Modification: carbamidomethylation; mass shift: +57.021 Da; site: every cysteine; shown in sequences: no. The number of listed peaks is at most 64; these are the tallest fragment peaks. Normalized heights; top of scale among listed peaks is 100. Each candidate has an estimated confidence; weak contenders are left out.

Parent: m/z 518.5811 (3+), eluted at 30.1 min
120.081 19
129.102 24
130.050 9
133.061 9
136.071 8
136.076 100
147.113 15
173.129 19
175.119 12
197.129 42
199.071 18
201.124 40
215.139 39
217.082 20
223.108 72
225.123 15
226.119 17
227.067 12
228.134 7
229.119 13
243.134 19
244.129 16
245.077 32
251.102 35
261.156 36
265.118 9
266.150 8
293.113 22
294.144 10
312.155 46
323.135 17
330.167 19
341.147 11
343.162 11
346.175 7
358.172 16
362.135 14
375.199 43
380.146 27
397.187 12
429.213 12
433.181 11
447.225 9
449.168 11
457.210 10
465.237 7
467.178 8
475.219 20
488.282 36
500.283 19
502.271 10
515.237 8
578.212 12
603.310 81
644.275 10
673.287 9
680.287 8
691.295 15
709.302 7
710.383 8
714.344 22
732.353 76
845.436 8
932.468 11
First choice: ELSYESLEDLNNK
Chance of being right: 0.99
Close rivals: none in contention
Modifications: none
Molecular formula: C66H104N16O27
Calculated monoisotopic mass: 1552.7257 Da
Precursor mass error: -2.7 ppm
Intensity explained: 76%
Cleavages seen: 10 of 12
Measured neutral mass: 1552.721 Da
Residues whose order the peaks leave open: E1-L2, Y4-E5
Annotation:
y1-H2O+: 129.10
imm. Y: 136.08
y1+: 147.11
int LS-CO: 173.13
int ES-H2O: 199.07
int LS: 201.12
a2+: 215.14
int ES: 217.08
int SY-CO: 223.11
b2-H2O+: 225.12
int ED-H2O: 227.07
int LN: 228.13
int DL: 229.12
b2+: 243.13
y2-NH3+: 244.13
int ED: 245.08
int SY: 251.10
y2+: 261.16
int YE-CO: 265.12
int YE: 293.11
b3-H2O+: 312.16
b3+: 330.17
int DLN: 343.16
y3-NH3+: 358.17
int SYE-H2O: 362.14
y3+: 375.20
int SYE: 380.15
int SYES: 467.18
b4-H2O+: 475.22
y4+: 488.28
y5+: 603.31
b6-H2O+: 691.30
b6+: 709.30
y6-H2O+: 714.34
y6+: 732.35
y7+: 845.44
y8+: 932.47

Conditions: The peptides come from proteins digested with trypsin. Analysis was carried out on Q Exactive.